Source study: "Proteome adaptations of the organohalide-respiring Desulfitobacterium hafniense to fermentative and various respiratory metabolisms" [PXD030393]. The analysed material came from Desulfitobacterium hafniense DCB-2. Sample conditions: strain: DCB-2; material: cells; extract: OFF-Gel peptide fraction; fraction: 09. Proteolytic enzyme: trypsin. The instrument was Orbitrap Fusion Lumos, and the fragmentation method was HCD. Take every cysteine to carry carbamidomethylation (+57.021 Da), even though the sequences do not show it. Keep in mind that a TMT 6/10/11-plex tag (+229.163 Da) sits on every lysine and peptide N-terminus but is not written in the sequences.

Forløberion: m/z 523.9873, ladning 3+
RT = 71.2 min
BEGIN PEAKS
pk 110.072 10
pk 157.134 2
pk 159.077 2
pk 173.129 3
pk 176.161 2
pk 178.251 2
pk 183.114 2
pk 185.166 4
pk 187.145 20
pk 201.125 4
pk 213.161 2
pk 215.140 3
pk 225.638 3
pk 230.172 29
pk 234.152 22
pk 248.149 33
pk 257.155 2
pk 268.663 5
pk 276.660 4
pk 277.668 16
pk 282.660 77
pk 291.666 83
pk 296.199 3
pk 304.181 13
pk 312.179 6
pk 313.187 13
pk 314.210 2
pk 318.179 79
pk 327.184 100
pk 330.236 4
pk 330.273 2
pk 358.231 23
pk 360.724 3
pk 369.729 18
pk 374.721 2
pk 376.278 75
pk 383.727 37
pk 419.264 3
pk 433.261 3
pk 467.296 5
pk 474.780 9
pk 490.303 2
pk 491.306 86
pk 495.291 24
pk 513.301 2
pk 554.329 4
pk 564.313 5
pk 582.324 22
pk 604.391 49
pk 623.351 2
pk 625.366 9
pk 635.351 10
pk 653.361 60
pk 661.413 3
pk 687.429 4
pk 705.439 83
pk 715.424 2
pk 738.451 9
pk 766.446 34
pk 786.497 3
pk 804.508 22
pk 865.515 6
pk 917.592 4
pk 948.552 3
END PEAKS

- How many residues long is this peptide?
  Residue count: 10.

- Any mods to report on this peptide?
  No modifications to list.

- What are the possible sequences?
  QHSALVTLDK
Confidence: confident, 99%

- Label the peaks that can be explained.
  * 110.072 = immonium H
* 159.077 = int(SA)
* 173.129 = int(VT-CO)
* 183.114 = int(VT-H2O)
* 185.166 = int(LV-CO)
* 187.145 = int(TL-CO)
* 201.125 = int(VT)
* 213.161 = int(LV)
* 215.140 = int(TL)
* 230.172 = whole tag
* 248.149 = b2 2+
* 282.660 = b3-H2O 2+
* 291.666 = b3 2+
* 296.199 = int(LVT-H2O)
* 314.210 = int(LVT)
* 318.179 = b4-H2O 2+
* 327.184 = b4 2+
* 330.236 = a1
* 358.231 = b1
* 374.721 = b5-H2O 2+
* 376.278 = y1
* 383.727 = b5 2+
* 433.261 = b6 2+
* 467.296 = a2
* 474.780 = b7-H2O 2+
* 491.306 = y2
* 495.291 = b2
* 554.329 = a3
* 564.313 = b3-H2O
* 582.324 = b3
* 604.391 = y3
* 625.366 = a4
* 635.351 = b4-H2O
* 653.361 = b4
* 687.429 = y4-H2O
* 705.439 = y4
* 738.451 = a5
* 766.446 = b5
* 786.497 = y5-H2O
* 804.508 = y5
* 865.515 = b6
* 917.592 = y6
* 948.552 = b7-H2O

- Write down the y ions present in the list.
  y1, y2, y3, y4, y5 and y6.